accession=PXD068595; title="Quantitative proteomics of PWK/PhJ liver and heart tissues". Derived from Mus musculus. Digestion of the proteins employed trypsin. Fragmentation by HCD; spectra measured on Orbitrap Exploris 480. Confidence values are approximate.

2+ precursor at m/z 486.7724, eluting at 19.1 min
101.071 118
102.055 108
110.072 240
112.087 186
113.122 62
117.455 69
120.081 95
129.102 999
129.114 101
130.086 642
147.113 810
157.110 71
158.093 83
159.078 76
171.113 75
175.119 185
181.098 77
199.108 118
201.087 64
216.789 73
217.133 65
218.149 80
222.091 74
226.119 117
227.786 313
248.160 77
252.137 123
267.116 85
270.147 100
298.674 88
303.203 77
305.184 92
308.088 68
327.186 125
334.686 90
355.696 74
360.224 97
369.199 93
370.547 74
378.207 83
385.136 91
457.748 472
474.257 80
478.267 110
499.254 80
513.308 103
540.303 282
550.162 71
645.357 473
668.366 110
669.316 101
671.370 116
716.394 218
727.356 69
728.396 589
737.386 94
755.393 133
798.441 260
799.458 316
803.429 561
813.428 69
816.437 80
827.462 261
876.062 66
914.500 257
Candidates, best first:
* RHFVQSAK [0.98]
Mods: none
Elemental formula: C43H69N15O11
Source protein: Talin-2 (Tln2, Q71LX4)
Protein's organism: Mus musculus
Order not fixed by the main ion series: H2-V4
Ions assigned: 101.07 immonium Q, 110.07 immonium H, 112.09 immonium R-NH3, 120.08 immonium F, 129.10 y1-H2O+, 129.11 a1+, 130.09 y1-NH3+, 147.11 y1+, 218.15 y2+, 305.18 y3+, 334.69 b5++, 369.20 b6-H2O++, 378.21 b6++, 478.27 precursor-NH3++, 540.30 b4+, 668.37 b5+, 737.39 b6-H2O+, 755.39 b6+, 798.44 y7-H2O+, 816.44 y7+